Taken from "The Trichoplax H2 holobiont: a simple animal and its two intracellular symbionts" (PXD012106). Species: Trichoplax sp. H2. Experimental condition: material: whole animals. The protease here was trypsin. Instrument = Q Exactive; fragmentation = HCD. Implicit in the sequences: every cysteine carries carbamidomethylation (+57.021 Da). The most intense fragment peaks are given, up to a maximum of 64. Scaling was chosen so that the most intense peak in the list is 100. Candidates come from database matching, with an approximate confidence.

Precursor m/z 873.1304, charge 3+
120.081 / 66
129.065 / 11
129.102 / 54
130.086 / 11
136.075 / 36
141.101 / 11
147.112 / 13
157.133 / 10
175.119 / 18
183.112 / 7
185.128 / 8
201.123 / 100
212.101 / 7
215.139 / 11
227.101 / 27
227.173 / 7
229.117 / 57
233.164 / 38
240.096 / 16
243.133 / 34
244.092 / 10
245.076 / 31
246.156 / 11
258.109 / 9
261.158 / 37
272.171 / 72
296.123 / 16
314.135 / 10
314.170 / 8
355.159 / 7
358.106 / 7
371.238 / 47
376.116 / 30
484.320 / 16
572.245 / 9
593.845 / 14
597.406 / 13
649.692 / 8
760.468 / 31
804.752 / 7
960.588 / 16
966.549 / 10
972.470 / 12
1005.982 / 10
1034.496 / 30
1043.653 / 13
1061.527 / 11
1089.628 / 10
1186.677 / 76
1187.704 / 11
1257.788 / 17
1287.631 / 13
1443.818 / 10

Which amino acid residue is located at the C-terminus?
Arginine [R].

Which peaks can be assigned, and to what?
175.119 (y1); 272.171 (y2); 371.238 (y3); 484.320 (y4); 597.406 (y5); 760.468 (y6); 960.588 (y8); 1089.628 (y9); 1186.677 (y10); 593.845 (y10²⁺); 261.158 (b2); 972.470 (b9-H2O); 233.164 (a2); 157.133 (int. LA-CO); 183.112 (int. SL-H2O); 185.128 (int. LA); 201.123 (int. SL); 215.139 (int. LE-CO); 227.101 (int. PE); 227.173 (int. LL); 229.117 (int. EV); 240.096 (int. EQ-H2O); 243.133 (int. LE); 245.076 (int. DE); 258.109 (int. EQ); 296.123 (int. PES-H2O); 314.135 (int. PES); 314.170 (int. ALE); 355.159 (int. EQP); 120.081 (imm. F); 136.075 (imm. Y)

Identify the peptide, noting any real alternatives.
FLLADDEVSALEQPESLYLLVPR
Confidence: 0.99

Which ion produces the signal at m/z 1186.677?
That peak, m/z 1186.677, is y10: the last 10 residues (PESLYLLVPR), charge 1+.

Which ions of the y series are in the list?
y1, y2, y3, y4, y5, y6, y8, y9 and y10.

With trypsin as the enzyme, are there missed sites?
It has none.

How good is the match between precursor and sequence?
Error in ppm: +0.3 (calculated m/z 873.1302).